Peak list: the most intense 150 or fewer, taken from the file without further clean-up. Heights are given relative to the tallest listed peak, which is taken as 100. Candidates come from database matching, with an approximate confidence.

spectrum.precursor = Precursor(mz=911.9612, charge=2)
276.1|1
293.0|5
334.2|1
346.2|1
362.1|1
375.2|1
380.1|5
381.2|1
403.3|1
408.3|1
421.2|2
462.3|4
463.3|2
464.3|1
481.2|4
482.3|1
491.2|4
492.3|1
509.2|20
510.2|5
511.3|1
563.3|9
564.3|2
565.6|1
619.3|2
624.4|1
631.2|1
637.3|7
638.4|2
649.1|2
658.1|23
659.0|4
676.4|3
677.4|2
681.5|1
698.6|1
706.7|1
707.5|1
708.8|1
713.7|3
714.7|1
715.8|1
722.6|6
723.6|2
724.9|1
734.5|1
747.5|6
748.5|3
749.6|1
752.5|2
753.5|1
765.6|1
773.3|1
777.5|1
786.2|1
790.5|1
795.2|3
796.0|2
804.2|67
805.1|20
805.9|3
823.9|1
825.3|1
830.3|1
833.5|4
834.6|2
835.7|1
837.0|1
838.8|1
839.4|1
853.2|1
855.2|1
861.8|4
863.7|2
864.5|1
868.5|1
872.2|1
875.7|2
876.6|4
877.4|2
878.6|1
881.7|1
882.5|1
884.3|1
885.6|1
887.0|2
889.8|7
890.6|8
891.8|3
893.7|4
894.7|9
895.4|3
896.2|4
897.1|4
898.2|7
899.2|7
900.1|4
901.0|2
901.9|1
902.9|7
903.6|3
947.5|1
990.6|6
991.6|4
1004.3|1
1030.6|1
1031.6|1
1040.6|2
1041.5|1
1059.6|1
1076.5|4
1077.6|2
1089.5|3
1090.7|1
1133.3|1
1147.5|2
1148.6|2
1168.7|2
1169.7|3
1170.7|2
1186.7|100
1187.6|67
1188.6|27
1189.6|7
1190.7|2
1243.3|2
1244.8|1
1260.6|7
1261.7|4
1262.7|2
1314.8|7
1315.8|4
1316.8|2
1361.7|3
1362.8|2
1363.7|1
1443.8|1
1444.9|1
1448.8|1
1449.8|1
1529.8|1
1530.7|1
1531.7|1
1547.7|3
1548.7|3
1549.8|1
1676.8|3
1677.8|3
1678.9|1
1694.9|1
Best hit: TDYEKPVNEAITSVEK
Est. probability: 99%
Modified residues: none
Chemical formula: C79H127N19O30
Intensity explained: 63%
Backbone bonds with an ion: 13 of 15
Measured neutral mass: 1821.908 Da
Specificity: one end was not made by the enzyme
Peak labels:
m/z 380.1: b3
m/z 381.2: b3 M+1
m/z 462.3: y4
m/z 481.2: a4
m/z 491.2: b4-18
m/z 492.3: b4-18 M+1
m/z 509.2: b4
m/z 510.2: b4 M+1
m/z 563.3: y5
m/z 564.3: y5 M+1
m/z 637.3: b5
m/z 638.4: b5 M+1
m/z 658.1: y12^2
m/z 676.4: y6
m/z 747.5: y7
m/z 748.5: y7 M+1
m/z 804.2: y14^2
m/z 833.5: b7
m/z 834.6: b7 M+1
m/z 876.6: y8
m/z 877.4: y8 M+1
m/z 902.9: precursor-18^2
m/z 990.6: y9
m/z 991.6: y9 M+1
m/z 1076.5: b9
m/z 1077.6: b9 M+1
m/z 1089.5: y10
m/z 1090.7: y10 M+1
m/z 1147.5: b10
m/z 1148.6: b10 M+1
m/z 1168.7: y11-18
m/z 1169.7: y11-17
m/z 1170.7: y11-17 M+1
m/z 1186.7: y11
m/z 1187.6: y11 M+1
m/z 1260.6: b11
m/z 1261.7: b11 M+1
m/z 1314.8: y12
m/z 1315.8: y12 M+1
m/z 1361.7: b12
m/z 1362.8: b12 M+1
m/z 1547.7: b14
m/z 1548.7: b14 M+1
m/z 1676.8: b15
m/z 1677.8: b15 M+1

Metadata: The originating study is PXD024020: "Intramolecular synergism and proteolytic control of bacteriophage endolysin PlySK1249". The study covers Streptococcus agalactiae FSL S3-026 and Streptococcus dysgalactiae subsp. equisimilis SK1249. The study examines how the multidomain architecture of the Streptococcus dysgalactiae phage endolysin PlySK1249 (amidase, LysM binding and CHAP endopeptidase domains) contributes to lysis and how host cell wall proteases cleave it. LC-MS/MS was used for three purposes: peptidoglycan digests from the full enzyme and truncated constructs, gel bands of proteolysed endolysin, and size-exclusion fractions of a cell wall protein extract, to identify the proteases. Proteins were proteolysed with trypsin. Fragment masses are of low resolution, good to about 0.5 m/z.